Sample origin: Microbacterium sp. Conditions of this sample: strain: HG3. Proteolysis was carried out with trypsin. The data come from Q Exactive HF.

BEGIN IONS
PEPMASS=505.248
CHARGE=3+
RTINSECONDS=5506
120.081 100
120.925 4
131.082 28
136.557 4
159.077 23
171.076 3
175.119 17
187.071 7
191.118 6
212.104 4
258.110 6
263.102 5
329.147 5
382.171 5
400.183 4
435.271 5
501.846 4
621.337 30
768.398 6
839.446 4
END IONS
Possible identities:
1) SASTAAADAFDAFLR [90%]
PTMs: none | Elemental formula: C66H100N18O23 | Monoisotopic mass: 1512.7209 Da | Bond coverage: 6 of 14 | Measured neutral mass: 1512.722 Da | Order taken from the database: S1-A2, S3-D8, D11-A12, F13-L14
Fragment matches: 120.081 [immonium F] | 621.337 [y5] | 131.082 [a2] | 159.077 [b2] | 175.119 [y1] | 187.071 [internal-AD] | 258.110 [internal-AAD] | 768.398 [y6] | 263.102 [internal-FD] | 329.147 [b4-H2O] | 435.271 [y3] | 400.183 [b5-H2O] | 839.446 [y7]